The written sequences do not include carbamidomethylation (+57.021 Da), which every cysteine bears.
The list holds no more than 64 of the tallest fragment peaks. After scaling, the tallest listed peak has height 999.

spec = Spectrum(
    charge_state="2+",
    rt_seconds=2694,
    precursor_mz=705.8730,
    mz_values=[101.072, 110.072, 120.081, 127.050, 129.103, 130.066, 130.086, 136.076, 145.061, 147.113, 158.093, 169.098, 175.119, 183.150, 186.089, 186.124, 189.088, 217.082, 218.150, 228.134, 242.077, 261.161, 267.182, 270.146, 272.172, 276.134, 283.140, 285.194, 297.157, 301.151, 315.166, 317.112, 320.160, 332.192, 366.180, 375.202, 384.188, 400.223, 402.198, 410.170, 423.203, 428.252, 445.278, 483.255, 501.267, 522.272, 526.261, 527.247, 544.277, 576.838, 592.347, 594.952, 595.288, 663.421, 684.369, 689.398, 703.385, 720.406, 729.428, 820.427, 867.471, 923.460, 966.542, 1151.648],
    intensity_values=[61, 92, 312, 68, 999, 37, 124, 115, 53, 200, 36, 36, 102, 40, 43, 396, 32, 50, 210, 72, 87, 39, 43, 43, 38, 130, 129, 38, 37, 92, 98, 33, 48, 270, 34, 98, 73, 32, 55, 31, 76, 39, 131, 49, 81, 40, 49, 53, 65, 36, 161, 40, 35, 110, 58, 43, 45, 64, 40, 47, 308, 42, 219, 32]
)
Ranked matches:
- (+43.01)-TDGKVFQFLNAK: 0.99
PTMs: carbamylation on the N-terminus | Theoretical neutral mass: 1409.7303 Da | Mass error: +0.8 ppm | From protein: Large ribosomal subunit protein eL24 (RPL24, P83731) | Organism: Homo sapiens | Neutral mass: 1409.731 Da | Order taken from the database: none
Assignments: 101.07 is imm Q | 120.08 is imm F | 129.10 is y1-H2O | 130.09 is y1-NH3 | 145.06 is b1 | 147.11 is y1 | 218.15 is y2 | 242.08 is b2-H2O | 285.19 is internal GKV | 301.15 is internal DGK | 315.17 is y3-NH3 | 317.11 is b3 | 332.19 is y3 | 375.20 is internal VFQ | 400.22 is internal DGKV | 423.20 is internal FQF | 428.25 is y4-NH3 | 445.28 is y4 | 522.27 is internal VFQF | 526.26 is b5-H2O | 527.25 is b5-NH3 | 544.28 is b5 | 592.35 is y5 | 703.39 is y6-NH3 | 720.41 is y6 | 867.47 is y7 | 966.54 is y8 | 1151.65 is y10

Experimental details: Sample source (organism): Homo sapiens. Sample details: material: lung tissue; clinical group: lung squamous cell carcinoma tumor; method: label-free LC-MS/MS, Q Exactive, basic reversed-phase fractionation; fraction: bRPLC fraction 06. Proteolytic enzyme: trypsin. How were the ions fragmented? By HCD.